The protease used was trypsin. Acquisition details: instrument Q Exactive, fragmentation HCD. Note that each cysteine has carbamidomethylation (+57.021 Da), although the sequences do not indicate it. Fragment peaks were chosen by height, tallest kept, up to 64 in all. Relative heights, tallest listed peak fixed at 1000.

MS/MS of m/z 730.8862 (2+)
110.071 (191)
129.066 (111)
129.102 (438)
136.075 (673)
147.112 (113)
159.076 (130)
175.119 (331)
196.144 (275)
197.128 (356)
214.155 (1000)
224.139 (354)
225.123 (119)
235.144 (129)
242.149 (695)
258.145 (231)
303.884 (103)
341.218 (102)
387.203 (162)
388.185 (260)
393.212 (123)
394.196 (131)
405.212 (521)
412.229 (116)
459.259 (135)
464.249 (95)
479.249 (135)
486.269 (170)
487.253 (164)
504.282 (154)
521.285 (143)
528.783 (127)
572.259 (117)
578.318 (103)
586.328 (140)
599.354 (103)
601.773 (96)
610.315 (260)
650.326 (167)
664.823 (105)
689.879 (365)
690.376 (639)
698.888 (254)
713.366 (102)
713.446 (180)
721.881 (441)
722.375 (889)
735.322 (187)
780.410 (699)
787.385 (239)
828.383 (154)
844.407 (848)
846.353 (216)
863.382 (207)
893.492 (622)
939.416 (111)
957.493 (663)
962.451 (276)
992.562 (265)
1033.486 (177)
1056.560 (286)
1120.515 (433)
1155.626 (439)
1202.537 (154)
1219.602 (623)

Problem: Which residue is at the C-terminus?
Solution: Arginine (R).

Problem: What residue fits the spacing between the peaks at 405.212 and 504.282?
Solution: The distance between the peaks is 99.070, which fits the residue mass of valine (V), 99.068.

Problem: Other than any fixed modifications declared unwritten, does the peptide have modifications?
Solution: Yes, list oxidation on M10.

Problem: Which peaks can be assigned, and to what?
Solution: 175.119: y1; 521.285: y4; 650.326: y5; 787.385: y6; 394.196: y6++; 844.407: y7; 957.493: y8; 479.249: y8++; 1056.560: y9; 528.783: y9++; 610.315: y10++; 242.149: b2; 405.212: b3; 504.282: b4; 586.328: y5-CH4SO; 780.410: y7-CH4SO; 893.492: y8-CH4SO; 992.562: y9-CH4SO; 1155.626: y10-CH4SO; 578.318: y10-CH4SO++; 224.139: b2-H2O; 225.123: b2-NH3; 387.203: b3-H2O; 388.185: b3-NH3; 486.269: b4-H2O; 487.253: b4-NH3; 599.354: b5-H2O; 214.155: a2; 698.888: prec-CH4SO++; 721.881: prec-H2O++; 722.375: prec-NH3++; 110.071: immonium H; 136.075: immonium Y

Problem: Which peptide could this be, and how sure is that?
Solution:
1. QLYVLGHEAM(ox)KR	confident